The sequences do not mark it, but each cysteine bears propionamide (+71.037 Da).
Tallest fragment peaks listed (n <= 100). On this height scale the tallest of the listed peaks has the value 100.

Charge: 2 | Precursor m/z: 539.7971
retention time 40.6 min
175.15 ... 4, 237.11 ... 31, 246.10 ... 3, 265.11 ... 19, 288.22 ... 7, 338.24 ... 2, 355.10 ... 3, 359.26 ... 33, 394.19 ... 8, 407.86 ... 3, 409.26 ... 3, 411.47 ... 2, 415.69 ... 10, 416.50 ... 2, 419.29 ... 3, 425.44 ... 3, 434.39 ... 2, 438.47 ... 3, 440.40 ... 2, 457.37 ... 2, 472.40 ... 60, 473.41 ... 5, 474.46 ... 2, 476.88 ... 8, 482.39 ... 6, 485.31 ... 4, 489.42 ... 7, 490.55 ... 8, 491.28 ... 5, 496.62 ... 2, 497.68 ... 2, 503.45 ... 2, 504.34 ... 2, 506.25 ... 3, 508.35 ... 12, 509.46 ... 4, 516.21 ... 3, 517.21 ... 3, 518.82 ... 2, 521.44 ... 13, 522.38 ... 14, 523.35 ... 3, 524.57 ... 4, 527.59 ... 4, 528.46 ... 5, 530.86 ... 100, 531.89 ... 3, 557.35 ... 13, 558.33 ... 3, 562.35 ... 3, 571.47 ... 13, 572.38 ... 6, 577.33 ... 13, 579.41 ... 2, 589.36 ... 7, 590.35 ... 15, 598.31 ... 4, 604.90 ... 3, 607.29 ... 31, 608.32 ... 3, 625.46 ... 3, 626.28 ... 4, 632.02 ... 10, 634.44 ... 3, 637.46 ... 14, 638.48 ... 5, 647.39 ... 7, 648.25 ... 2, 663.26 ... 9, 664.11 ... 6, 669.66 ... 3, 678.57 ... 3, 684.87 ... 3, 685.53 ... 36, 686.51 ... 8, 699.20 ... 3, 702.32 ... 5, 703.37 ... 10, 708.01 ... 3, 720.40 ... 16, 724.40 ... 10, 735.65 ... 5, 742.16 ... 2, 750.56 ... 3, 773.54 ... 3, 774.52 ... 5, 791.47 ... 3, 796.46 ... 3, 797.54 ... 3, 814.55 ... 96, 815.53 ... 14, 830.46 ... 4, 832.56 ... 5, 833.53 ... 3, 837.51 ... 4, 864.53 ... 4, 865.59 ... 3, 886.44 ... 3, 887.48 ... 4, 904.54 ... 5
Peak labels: {"175.15": "y1", "288.22": "y2", "359.26": "y3", "472.40": "y4", "571.47": "y5", "685.53": "y6", "814.55": "y7", "265.11": "b2", "394.19": "b3", "508.35": "b4", "607.29": "b5", "720.40": "b6", "791.47": "b7", "904.54": "b8", "797.54": "y7-NH3", "491.28": "b4-NH3", "589.36": "b5-H2O", "590.35": "b5-NH3", "703.37": "b6-NH3", "773.54": "b7-H2O", "887.48": "b8-NH3", "237.11": "a2", "530.86": "parent-H2O 2+", "473.41": "y4 isotope", "509.46": "b4 isotope", "572.38": "y5 isotope", "608.32": "b5 isotope", "686.51": "y6 isotope", "815.53": "y7 isotope"}
Hits:
1. TYENVIALR, 99%
Formula: C48H79N13O15; Monoisotopic mass: 1077.5819 Da; Precursor mass error: -2.0 ppm; Precursor neutral mass: 1077.580 Da

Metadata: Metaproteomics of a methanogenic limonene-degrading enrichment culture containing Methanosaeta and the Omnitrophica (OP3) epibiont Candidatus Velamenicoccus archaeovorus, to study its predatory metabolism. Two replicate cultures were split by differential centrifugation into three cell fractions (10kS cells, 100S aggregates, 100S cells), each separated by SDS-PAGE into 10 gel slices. Sample conditions: run type: fraction series; organism: Methanosaeta and Candidatus Velamenicoccus archaeovorus (enrichment culture); material: cells; medium: methanogenic medium with limonene as carbon source; fraction: gel slice 10. The sample was digested using trypsin. Fragmentation was carried out by CID, with LTQ Orbitrap Velos as the instrument. Expect fragment mass errors of up to 0.5 m/z.